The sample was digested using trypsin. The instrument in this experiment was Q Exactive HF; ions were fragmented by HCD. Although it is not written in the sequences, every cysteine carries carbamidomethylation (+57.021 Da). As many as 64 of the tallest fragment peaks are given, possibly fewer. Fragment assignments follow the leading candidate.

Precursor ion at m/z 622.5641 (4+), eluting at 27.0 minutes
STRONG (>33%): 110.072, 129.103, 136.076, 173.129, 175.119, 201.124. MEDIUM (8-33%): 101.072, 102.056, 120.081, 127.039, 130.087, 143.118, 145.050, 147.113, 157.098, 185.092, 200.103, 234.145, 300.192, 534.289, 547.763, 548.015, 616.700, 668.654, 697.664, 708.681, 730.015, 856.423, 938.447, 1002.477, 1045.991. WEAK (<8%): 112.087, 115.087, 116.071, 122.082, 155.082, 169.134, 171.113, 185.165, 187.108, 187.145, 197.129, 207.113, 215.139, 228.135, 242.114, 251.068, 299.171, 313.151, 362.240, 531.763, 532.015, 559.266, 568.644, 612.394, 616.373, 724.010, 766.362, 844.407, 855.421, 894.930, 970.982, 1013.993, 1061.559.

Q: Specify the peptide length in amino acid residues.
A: The peptide is 24 residues long.

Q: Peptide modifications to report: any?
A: Modified: yes (oxidation on M17).

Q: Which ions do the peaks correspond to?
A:
m/z 147.113: y1
m/z 234.145: y2
m/z 362.240: y3
m/z 534.289: y5
m/z 766.362: y13++
m/z 844.407: y15++
m/z 894.930: y16++
m/z 938.447: y17++
m/z 1002.477: y19++
m/z 668.654: y19+++
m/z 1045.991: y20++
m/z 697.664: y20+++
m/z 730.015: y21+++
m/z 547.763: y21++++
m/z 201.124: b2
m/z 300.192: b3
m/z 129.103: y1-H2O
m/z 130.087: y1-NH3
m/z 1013.993: y20-CH4SO++
m/z 173.129: a2
m/z 157.098: int GV
m/z 169.134: int VP-CO
m/z 185.092: int PS
m/z 197.129: int VP
m/z 242.114: int PSG
m/z 313.151: int PSGA
m/z 102.056: imm E
m/z 110.072: imm H
m/z 112.087: imm R-NH3
m/z 548.015: y21++++ isotope

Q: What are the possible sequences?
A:
#1 SIVPSGASTGVHEALEM[Oxidation]RDGDKSK, secure